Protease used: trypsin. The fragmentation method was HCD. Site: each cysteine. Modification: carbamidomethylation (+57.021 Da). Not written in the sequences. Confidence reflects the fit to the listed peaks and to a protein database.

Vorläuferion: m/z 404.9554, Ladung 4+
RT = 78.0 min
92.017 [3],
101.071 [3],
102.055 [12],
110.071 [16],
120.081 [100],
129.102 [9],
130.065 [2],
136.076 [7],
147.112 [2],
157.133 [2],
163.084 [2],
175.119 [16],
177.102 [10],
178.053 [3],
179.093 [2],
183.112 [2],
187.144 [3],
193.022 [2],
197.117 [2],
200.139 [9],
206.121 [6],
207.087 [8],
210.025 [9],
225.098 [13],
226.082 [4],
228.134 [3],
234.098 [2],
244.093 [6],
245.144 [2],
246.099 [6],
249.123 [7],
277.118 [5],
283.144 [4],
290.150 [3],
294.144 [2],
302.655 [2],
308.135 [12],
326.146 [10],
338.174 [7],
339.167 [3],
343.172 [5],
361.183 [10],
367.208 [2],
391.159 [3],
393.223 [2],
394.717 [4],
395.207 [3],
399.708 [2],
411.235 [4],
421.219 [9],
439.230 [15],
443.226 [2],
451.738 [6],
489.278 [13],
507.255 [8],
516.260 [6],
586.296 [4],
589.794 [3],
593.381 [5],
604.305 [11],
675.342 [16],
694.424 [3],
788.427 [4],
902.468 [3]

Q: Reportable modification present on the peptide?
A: Yes. Modification(s): deamidation on N10.

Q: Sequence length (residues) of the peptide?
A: Residue count: 14.

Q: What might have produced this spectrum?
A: HSTIFENLAN[+0.9840]KADR
Reliability: confident, 99%
Alternatives: nothing close

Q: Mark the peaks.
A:
  102.055 E immonium
  110.071 H immonium
  120.081 F immonium
  175.119 y1
  200.139 internal KA
  207.087 b2-H2O
  225.098 b2
  226.082 internal EN-H2O
  228.134 internal NL
  244.093 internal EN
  245.144 y4²⁺
  249.123 internal FE-CO
  277.118 internal FE
  294.144 y5-NH3²⁺
  302.655 y5²⁺
  308.135 b3-H2O
  326.146 b3
  338.174 y6²⁺
  343.172 y3-H2O
  361.183 y3
  391.159 internal FEN
  394.717 y7²⁺
  411.235 a4
  421.219 b4-H2O
  439.230 b4
  443.226 b12³⁺
  451.738 y8²⁺
  489.278 y4
  507.255 b9²⁺
  516.260 y9²⁺
  586.296 b5
  589.794 y10²⁺
  604.305 y5
  675.342 y6
  788.427 y7
  902.468 y8

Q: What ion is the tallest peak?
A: You are looking at F immonium at m/z 120.081, which corresponds to the immonium ion of phenylalanine.

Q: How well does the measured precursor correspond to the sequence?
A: A theoretical m/z of 404.9561 puts the error at -1.8 ppm.

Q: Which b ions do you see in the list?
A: b2, b3, b4, b5, b9 and b12.

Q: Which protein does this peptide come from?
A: Serotransferrin (TF, P02787), residues 226 to 239.